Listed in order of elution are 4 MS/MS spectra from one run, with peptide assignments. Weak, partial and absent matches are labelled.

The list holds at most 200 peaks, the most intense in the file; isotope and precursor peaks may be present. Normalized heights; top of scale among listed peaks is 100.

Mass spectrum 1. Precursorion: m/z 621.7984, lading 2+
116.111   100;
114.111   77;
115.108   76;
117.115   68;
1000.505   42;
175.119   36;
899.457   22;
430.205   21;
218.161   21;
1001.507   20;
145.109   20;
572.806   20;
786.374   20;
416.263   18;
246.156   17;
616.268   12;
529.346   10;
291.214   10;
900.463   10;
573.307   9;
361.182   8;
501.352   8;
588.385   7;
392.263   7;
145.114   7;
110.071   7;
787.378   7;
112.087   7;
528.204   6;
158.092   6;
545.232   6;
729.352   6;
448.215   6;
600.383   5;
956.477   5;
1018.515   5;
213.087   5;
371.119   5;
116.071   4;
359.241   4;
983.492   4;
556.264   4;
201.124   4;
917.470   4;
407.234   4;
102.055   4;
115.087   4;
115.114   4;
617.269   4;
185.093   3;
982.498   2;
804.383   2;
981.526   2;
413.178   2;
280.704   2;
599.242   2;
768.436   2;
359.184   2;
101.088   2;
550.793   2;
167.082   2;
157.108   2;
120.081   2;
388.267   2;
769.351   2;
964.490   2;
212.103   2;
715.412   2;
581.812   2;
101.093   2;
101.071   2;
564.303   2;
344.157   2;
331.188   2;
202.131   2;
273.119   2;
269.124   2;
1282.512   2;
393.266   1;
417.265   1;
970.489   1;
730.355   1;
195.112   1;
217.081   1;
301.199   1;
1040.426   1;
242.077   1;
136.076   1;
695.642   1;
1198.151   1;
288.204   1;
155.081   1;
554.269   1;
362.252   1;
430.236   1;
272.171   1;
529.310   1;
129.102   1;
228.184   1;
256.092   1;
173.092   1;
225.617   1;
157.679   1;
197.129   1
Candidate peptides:
1) [iTRAQ4plex]-TDGDT[Phospho]LLQR 55%
Annotation: {"116.111": "reporter", "114.111": "reporter", "115.108": "reporter", "117.115": "reporter", "175.119": "y1", "899.457": "y8-H3PO4", "218.161": "a1", "145.109": "intact tag", "572.806": "precursor-H3PO4²⁺", "416.263": "y3", "246.156": "b1", "616.268": "b5-H3PO4", "529.346": "y4", "900.463": "y8-H3PO4 M+1", "573.307": "precursor-H3PO4²⁺ M+1", "361.182": "b2", "112.087": "imm R-NH3", "158.092": "y1-NH3", "729.352": "b6-H3PO4", "115.114": "reporter", "617.269": "b5-H3PO4 M+1", "157.108": "y1-H2O", "101.071": "imm Q", "417.265": "y3 M+1", "970.489": "b8-H3PO4", "730.355": "b6-H3PO4 M+1"}

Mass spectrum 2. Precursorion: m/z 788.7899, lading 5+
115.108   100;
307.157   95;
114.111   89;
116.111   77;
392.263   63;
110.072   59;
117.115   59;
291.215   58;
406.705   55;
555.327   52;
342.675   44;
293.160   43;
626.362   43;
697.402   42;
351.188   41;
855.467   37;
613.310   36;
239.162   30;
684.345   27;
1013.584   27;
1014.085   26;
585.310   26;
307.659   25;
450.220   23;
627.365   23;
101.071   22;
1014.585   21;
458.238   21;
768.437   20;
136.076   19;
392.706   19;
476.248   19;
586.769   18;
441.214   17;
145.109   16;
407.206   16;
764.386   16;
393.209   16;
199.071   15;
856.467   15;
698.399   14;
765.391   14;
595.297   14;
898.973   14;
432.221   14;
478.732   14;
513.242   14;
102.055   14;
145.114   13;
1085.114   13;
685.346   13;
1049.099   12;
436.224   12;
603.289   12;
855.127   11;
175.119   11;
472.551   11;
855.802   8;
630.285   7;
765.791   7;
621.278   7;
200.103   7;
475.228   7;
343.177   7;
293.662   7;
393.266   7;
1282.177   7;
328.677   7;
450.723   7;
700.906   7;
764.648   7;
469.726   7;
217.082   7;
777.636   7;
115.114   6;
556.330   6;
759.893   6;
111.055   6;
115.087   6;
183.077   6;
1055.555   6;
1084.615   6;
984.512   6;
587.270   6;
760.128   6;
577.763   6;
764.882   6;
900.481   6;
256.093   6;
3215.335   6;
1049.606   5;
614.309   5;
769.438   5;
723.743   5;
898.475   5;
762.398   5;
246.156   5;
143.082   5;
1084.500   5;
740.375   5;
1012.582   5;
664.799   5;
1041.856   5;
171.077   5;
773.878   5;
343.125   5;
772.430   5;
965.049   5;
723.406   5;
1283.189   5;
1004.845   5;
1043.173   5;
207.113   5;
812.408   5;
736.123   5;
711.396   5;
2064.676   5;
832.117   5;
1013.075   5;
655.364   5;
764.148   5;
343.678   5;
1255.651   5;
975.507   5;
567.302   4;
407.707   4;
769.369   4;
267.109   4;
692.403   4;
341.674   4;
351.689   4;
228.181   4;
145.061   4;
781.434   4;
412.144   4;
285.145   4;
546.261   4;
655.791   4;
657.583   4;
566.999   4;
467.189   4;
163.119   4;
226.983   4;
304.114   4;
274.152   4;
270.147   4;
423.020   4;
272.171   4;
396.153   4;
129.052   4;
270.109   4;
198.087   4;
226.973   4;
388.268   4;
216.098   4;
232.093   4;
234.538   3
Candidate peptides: not identified

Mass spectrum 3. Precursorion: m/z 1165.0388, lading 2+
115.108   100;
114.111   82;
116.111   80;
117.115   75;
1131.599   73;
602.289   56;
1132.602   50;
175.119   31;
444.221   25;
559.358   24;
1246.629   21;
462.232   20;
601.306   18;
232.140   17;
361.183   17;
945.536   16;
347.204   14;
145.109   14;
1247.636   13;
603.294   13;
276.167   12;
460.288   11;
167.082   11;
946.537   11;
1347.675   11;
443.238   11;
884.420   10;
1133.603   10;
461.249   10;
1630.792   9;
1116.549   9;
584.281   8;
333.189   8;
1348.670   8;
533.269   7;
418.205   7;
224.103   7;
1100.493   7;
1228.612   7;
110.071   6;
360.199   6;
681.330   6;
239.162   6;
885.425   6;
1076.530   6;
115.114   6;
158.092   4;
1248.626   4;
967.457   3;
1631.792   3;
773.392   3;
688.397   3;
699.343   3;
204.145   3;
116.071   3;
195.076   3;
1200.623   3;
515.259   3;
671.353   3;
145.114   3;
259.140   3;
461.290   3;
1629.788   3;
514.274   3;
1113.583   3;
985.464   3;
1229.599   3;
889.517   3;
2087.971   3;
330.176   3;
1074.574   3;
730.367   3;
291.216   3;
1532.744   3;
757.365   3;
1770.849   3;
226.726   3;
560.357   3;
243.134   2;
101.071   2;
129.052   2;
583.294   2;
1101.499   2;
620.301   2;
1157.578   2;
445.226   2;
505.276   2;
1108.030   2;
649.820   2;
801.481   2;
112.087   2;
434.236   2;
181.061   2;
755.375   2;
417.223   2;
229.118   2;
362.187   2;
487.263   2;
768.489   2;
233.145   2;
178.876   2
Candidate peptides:
1) [iTRAQ4plex]-T[Phospho]QSNNAENK[iTRAQ4plex]RPEEETGR picked at isotope +1 80%
Annotation: {"115.108": "reporter", "114.111": "reporter", "116.111": "reporter", "117.115": "reporter", "175.119": "y1", "444.221": "y4-H2O", "462.232": "y4", "232.140": "y2", "145.109": "intact tag", "443.238": "b3-H3PO4", "333.189": "y3", "115.114": "reporter", "158.092": "y1-NH3", "671.353": "y10-H2O²⁺", "985.464": "b8-H3PO4", "1770.849": "y14-NH3", "101.071": "imm Q", "445.226": "y4-H2O M+1", "112.087": "imm R-NH3", "233.145": "y2 M+1"}

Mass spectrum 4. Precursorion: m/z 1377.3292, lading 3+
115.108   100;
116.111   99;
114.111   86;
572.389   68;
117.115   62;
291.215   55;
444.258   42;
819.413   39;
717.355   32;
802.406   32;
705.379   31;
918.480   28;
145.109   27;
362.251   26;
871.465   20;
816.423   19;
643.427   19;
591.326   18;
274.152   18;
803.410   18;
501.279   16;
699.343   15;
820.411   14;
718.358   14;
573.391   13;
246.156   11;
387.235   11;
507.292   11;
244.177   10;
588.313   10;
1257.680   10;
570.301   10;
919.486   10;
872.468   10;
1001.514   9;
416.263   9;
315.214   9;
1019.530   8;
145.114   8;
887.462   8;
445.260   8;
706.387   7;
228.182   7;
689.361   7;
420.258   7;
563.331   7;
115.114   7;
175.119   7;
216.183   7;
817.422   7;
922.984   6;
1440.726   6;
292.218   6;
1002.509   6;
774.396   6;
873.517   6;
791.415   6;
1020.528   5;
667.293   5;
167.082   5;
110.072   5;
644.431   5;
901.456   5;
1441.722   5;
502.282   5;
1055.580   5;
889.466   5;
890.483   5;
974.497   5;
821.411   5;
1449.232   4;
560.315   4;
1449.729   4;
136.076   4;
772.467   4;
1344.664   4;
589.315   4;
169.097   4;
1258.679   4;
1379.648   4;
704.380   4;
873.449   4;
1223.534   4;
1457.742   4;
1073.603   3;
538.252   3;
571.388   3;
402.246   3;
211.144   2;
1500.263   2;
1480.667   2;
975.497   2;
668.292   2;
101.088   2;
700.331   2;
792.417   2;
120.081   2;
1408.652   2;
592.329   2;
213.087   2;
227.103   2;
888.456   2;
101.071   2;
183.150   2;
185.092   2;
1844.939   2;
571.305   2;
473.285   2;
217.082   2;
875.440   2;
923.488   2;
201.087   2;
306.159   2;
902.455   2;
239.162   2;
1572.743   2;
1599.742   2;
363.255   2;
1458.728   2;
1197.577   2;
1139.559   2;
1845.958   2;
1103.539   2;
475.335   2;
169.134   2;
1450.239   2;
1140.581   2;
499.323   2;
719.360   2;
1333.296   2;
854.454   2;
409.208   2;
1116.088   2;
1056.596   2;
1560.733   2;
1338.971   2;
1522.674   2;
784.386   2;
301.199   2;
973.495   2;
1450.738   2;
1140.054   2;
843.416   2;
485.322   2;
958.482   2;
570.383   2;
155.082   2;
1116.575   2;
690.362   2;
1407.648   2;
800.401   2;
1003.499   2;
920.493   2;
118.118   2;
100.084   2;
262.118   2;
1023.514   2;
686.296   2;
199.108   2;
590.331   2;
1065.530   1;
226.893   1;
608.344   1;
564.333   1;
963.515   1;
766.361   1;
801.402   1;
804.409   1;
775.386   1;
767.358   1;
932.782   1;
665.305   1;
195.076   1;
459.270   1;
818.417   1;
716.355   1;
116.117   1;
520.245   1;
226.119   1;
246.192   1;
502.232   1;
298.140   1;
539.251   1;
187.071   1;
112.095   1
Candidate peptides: none found

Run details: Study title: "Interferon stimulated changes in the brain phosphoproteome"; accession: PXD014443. The sample originates from Mus musculus. The study asks how type I interferon (IFN-α) changes protein phosphorylation in the brain. Primary mouse microglia and astrocytes were treated with IFN-α for 0, 5, 15 and 30 min, and cerebella of transgenic GIFN39 mice with brain-targeted IFN-α production were compared with wild-type mice. Conditions were multiplexed with isobaric labels, and peptides were split into phospho-enriched and non-phosphorylated populations with HILIC fractionation. Proteolysis: trypsin. Mass spectrometer used: Q Exactive.